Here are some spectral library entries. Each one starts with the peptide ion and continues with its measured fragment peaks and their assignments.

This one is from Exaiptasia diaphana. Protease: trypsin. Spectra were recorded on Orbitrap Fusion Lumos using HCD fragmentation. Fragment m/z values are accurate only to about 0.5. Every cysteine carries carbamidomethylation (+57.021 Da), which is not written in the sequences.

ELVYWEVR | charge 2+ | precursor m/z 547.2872
<pre>
	120.12		44
	129.18		52
	130.15		28
	136.14		66 = imm. Y
	143.16		17
	147.16		20
	159.07		19 = imm. W
	173.13		17
	175.14		31 = y1
	183.16		14
	185.17		21
	187.15		13
	197.17		19
	199.20		18
	201.16		25
	207.13		17
	215.23		72 = a2
	216.20		12
	225.10		14 = b2-H2O
	226.17		13
	229.20		14
	235.18		18
	243.14		47 = b2
	244.16		26
	274.19		31 = y2
	324.24		12 = b3-H2O
	342.18		12 = b3
	403.27		35 = y3
	490.29		15
	529.32		17
	530.26		15
	538.52		12 = parent-H2O++
	589.33		82 = y4
	590.33		32 = y4 M+1
	707.59		13
	736.39		14
	752.43		100 = y5
	753.43		52 = y5 M+1
	851.48		63 = y6
	852.45		37 = y6 M+1
</pre>
Posterior probability: 0.99

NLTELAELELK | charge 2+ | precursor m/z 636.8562
<pre>
	120.14		51
	129.14		30 = y1-H2O
	130.11		15
	136.10		20
	143.13		20
	147.17		16 = y1
	155.12		20
	173.15		23
	175.18		21
	183.15		24
	185.15		15
	187.16		12
	200.20		100 = a2
	201.19		33
	204.20		15
	228.17		33 = b2
	229.19		14
	244.18		13
	260.20		22 = y2
	371.27		14 = y3-H2O
	408.35		13 = y7++
	493.31		14
	502.38		25 = y4
	503.41		24
	519.35		18
	618.41		17
	619.31		13
	631.50		17 = y5
	632.39		26
	702.47		31 = y6
	703.45		55
	704.43		23
	815.50		38 = y7
	816.52		42
	817.54		19
	887.51		25
	944.56		33 = y8
	945.57		16 = y8 M+1
	1045.63		71 = y9
	1046.62		40 = y9 M+1
</pre>
Posterior probability: 0.99

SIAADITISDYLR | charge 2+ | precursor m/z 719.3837
<pre>
	120.15		100
	129.23		47
	130.13		32
	136.11		43 = imm. Y
	143.12		22
	147.13		33
	159.14		29
	173.18		91 = a2
	175.19		29 = y1
	183.17		63 = b2-H2O
	185.14		27
	187.16		26
	201.17		97 = b2
	204.22		22
	229.17		24
	243.20		23
	244.16		24 = a3
	258.15		44
	272.19		50 = b3
	286.20		23
	315.20		23 = a4
	533.33		22
	571.71		40
	572.37		34
	631.42		23
	653.34		33 = y5
	662.31		31
	746.48		27
	755.56		22
	766.45		43 = y6
	867.51		83 = y7
	868.49		35 = y7 M+1
	932.50		62
	933.49		31
	980.57		44 = y8
	1095.67		48 = y9
	1096.67		23 = y9 M+1
	1166.61		37 = y10
	1237.70		48 = y11
	1238.71		30 = y11 M+1
</pre>
Posterior probability: 0.99

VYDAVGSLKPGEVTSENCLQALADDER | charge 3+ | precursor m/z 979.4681
<pre>
	129.15		50
	136.13		38 = imm. Y
	175.18		35 = y1
	235.19		44 = a2
	242.22		21
	263.23		20 = b2
	286.19		28 = y2-H2O
	304.23		80 = y2
	350.18		26 = a3
	378.24		56 = b3
	383.20		20
	419.29		30 = y3
	421.29		21 = a4
	449.21		55 = b4
	450.22		21 = b4 M+1
	520.32		21 = a5
	534.26		31 = y4
	548.35		19 = b5
	605.38		64 = b6 or y5
	606.29		21
	718.41		66 = y6
	719.36		28 = y6 M+1
	787.50		21 = b8-H2O
	789.42		100 = y7
	790.39		34 = y7 M+1
	805.58		20 = b8
	886.54		35
	887.52		21
	900.48		34 = y8-NH3
	917.52		72 = y8
	918.48		33 = y8 M+1
	927.26		21
	1002.70		28 = y18++
	1030.57		58 = y9 or b10
	1031.53		25
	1066.66		22 = y19++
	1190.56		27 = y10
	1195.37		34 = y22++
	1221.82		23
	1304.65		23 = y11
</pre>
Posterior probability: 0.99